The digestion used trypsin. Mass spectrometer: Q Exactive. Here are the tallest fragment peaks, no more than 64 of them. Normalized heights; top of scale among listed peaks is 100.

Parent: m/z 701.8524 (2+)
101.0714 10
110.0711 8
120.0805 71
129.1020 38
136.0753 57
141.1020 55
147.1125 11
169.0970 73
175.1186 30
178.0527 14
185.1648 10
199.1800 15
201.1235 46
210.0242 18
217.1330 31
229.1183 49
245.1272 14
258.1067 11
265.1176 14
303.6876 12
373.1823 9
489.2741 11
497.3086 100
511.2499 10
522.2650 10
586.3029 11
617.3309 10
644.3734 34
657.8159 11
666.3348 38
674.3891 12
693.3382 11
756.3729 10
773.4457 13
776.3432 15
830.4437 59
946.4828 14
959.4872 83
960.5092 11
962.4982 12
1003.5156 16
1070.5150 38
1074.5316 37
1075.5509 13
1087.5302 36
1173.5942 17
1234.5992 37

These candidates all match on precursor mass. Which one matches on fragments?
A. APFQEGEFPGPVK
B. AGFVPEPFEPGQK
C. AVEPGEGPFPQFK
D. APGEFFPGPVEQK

A fits best. Matched b and y fragment ions: 9 for A, 2 for B, 2 for C and 4 for D.

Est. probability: 99%
Annotation: 101.07 is imm(Q), 120.08 is imm(F), 129.10 is y1-18, 141.10 is a2, 147.11 is y1, 169.10 is b2, 217.13 is PF-28 internal, 245.13 is PF internal, 258.11 is QE internal, 497.31 is y5, 644.37 is y6, 657.82 is y12-17^2+, 666.33 is y12^2+, 693.34 is prec-17^2+, 830.44 is y8, 959.49 is y9, 1070.52 is y10-17, 1087.53 is y10, 1234.60 is y11